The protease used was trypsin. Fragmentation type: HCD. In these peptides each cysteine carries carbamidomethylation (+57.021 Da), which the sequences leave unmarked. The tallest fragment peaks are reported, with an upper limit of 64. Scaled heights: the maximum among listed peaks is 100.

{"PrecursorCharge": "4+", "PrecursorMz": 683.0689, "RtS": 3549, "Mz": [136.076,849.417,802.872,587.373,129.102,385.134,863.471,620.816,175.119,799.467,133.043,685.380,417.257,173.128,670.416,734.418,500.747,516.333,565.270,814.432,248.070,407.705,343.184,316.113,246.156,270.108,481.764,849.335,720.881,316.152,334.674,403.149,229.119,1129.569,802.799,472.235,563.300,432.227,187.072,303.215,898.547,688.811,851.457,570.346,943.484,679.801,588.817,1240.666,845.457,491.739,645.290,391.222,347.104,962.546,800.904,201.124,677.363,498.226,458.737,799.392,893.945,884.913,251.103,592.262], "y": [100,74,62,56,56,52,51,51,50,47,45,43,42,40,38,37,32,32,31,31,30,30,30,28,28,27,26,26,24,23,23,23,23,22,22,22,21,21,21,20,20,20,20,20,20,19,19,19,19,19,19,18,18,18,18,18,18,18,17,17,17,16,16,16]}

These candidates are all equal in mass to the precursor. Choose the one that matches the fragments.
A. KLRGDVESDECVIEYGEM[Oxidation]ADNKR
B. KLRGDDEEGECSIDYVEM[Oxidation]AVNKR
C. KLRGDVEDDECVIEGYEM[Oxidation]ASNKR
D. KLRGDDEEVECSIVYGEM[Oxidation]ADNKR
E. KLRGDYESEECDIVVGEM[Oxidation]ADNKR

B, KLRGDDEEGECSIDYVEM[Oxidation]AVNKR. Matched fragment ions of the b and y series: 8 for A, 14 for B, 4 for C, 7 for D and 4 for E.

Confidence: near certain
Matched peaks: Imm-C(cam) 133.043, Imm-Y 136.076, y1 175.119, y2 303.215, int SID 316.152, b6-NH3^2 334.674, b6^2 343.184, int GEC 347.104, b7^2 407.705, y3 417.257, y7^2 432.227, b8^2 472.235, y8^2 481.764, b9-H2O^2 491.739, b9^2 500.747, y4 516.333, y9^2 563.300, b10^2 565.270, b5 570.346, y5 587.373, y10^2 620.816, b11^2 645.290, y11^2 677.363, b12-H2O^2 679.801, b6 685.380, b12^2 688.811, y12^2 720.881, y6 734.418, b14^2 802.872, b7 814.432, y7-H2O 845.457, y15-H2O^2 884.913